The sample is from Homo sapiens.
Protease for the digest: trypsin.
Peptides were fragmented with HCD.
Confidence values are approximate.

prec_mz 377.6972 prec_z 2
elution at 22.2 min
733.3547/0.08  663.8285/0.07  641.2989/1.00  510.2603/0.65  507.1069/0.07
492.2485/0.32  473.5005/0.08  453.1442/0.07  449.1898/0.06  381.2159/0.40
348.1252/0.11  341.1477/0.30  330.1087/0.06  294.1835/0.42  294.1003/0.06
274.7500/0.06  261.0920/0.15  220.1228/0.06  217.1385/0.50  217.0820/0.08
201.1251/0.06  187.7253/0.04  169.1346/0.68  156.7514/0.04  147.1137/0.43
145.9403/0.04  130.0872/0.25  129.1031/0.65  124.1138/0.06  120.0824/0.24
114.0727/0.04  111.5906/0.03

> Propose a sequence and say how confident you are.
IMESFK, 99%

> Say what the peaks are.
[(120.0824, "immonium F"), (129.1031, "y1-H2O"), (130.0872, "y1-NH3"), (147.1137, "y1"), (217.0820, "int(ES)"), (217.1385, "a2"), (261.0920, "int(ME)"), (294.1835, "y2"), (348.1252, "int(MES)"), (381.2159, "y3"), (492.2485, "y4-H2O"), (510.2603, "y4"), (641.2989, "y5")]

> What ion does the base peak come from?
m/z: 641.2989 | Ion: y5 | Description: the last 5 residues (MESFK), charge 1+